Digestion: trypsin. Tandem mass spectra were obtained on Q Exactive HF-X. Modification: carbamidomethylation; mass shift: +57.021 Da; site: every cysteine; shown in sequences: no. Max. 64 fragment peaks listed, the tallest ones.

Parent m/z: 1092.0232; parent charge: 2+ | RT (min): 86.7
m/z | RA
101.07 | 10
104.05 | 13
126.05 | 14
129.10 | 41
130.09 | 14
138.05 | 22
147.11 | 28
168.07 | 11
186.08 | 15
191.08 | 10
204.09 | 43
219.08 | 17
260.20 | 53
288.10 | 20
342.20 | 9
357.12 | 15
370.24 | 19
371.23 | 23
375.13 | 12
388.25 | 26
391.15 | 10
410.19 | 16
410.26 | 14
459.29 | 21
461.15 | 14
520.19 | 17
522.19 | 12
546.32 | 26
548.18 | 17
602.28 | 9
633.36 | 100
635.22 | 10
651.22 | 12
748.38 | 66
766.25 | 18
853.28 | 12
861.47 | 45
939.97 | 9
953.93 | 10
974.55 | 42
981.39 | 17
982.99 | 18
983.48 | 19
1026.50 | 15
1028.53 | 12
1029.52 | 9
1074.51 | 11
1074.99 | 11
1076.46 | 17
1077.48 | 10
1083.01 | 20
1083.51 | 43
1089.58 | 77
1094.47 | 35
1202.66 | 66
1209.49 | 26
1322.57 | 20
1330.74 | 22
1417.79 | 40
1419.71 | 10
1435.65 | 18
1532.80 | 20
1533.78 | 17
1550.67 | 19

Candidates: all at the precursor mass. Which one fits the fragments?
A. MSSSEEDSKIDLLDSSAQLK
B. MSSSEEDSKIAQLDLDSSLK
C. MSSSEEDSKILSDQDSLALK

The answer is MSSSEEDSKIDLLDSSAQLK, option A. Matches among the b and y ions: 27 for A, 16 for B and 16 for C.

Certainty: very high
Fragment assignments: 101.07 (Imm-Q); 104.05 (Imm-M); 129.10 (y1-H2O+); 130.09 (y1-NH3+); 147.11 (y1+); 191.08 (a2+); 219.08 (b2+); 260.20 (y2+); 288.10 (b3-H2O+); 342.20 (internal IDL); 370.24 (y3-H2O+); 371.23 (y3-NH3+); 375.13 (b4-H2O+); 388.25 (y3+); 459.29 (y4+); 461.15 (internal SEED); 522.19 (b5+); 546.32 (y5+); 633.36 (y6+); 651.22 (b6+); 748.38 (y7+); 766.25 (b7+); 853.28 (b8+); 861.47 (y8+); 953.93 (b18-NH3++); 974.55 (y9+); 981.39 (b9+); 982.99 (y18++); 1026.50 (y19++); 1076.46 (b10-H2O+); 1083.01 (precursor-H2O++); 1083.51 (precursor-NH3++); 1089.58 (y10+); 1094.47 (b10+); 1202.66 (y11+); 1209.49 (b11+); 1322.57 (b12+); 1330.74 (y12+); 1417.79 (y13+); 1435.65 (b13+); 1532.80 (y14+); 1550.67 (b14+)